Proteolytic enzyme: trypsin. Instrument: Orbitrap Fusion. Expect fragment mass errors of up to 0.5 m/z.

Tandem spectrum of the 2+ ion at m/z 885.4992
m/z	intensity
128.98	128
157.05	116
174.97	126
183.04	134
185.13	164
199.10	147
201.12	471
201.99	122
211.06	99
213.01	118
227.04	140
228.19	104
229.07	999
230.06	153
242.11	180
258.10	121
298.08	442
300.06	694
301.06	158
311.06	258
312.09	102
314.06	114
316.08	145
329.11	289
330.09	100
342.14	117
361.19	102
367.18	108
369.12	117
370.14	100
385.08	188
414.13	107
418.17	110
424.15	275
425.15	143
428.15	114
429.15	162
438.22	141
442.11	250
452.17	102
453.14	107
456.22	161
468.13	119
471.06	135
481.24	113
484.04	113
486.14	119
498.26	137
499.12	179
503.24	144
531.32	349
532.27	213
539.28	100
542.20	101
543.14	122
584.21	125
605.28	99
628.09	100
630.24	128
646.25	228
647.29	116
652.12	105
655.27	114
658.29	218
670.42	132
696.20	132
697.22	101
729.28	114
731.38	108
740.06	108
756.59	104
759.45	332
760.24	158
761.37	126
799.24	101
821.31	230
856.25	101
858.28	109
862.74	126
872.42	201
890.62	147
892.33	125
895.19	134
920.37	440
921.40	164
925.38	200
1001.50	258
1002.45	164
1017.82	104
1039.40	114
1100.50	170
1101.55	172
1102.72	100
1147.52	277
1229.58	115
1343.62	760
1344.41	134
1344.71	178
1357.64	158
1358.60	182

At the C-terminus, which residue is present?
It is lysine (K).

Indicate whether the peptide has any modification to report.
No.

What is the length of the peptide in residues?
The peptide is 17 residues long.

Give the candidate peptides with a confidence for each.
VEAIGAEVEILDLGTLK
Est. probability: 99%

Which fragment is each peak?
{"y1-H2O": 128.98, "a2": 201.12, "b2-H2O": 211.06, "b2": 229.07, "y2-H2O": 242.11, "b3": 300.06, "y3": 361.19, "y4": 418.17, "a5": 442.11, "b5-H2O": 452.17, "y5": 531.32, "y6": 646.25, "y6 isotope": 647.29, "y7": 759.45, "y8": 872.42, "y9": 1001.50, "y9 isotope": 1002.45, "y10": 1100.50, "y11": 1229.58, "y13": 1357.64}

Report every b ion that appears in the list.
b2 and b3.

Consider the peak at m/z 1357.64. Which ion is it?
m/z 1357.64 corresponds to y13, i.e. the last 13 residues (GAEVEILDLGTLK), charge 1+.

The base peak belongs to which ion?
Peak at m/z 229.07, assigned b2: the first 2 residues (VE), charge 1+.